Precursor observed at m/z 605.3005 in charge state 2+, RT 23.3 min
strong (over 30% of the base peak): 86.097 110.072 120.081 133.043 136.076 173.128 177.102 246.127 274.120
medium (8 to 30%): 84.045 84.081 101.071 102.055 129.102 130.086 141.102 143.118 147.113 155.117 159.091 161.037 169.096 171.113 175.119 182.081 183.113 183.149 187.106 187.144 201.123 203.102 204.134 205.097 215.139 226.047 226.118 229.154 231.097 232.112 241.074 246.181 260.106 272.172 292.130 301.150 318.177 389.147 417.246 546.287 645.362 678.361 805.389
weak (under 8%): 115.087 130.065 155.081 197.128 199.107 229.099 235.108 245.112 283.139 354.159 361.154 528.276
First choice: GFSIC(+57.02)VEVNGK [99%]
Elemental formula: C52H84N14O17S; Calculated mass: 1208.5860 Da; Mass error: +0.4 ppm; Backbone bonds with an ion: 9 of 10; Protein: Complement component C7 (C7, P10643); Position in protein: 801-811; Peptide ends: one end was not made by the enzyme
Ion assignments: 84.05 = immonium E-H2O; 84.08 = immonium K-NH3; 86.10 = immonium L/I; 102.06 = immonium E; 120.08 = immonium F; 129.10 = y(1)-H2O; 130.09 = y(1)-NH3; 133.04 = immonium C(cam); 147.11 = y(1); 173.13 = int(SI-CO); 177.10 = a(2); 183.11 = int(SI-H2O); 187.11 = y(2)-NH3; 201.12 = int(SI); 204.13 = y(2); 205.10 = b(2); 232.11 = int(C(+57.02)V-CO); 235.11 = int(FS); 260.11 = int(C(+57.02)V); 274.12 = b(3)-H2O; 292.13 = b(3); 301.15 = y(3)-NH3; 318.18 = y(3); 361.15 = int(SIC(+57.02)); 389.15 = int(C(+57.02)VE); 417.25 = y(4); 528.28 = y(5)-H2O; 546.29 = y(5); 645.36 = y(6); 805.39 = y(7)

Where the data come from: organism=Homo sapiens. The proteins had been digested by trypsin. Spectra were recorded on Q Exactive using HCD fragmentation.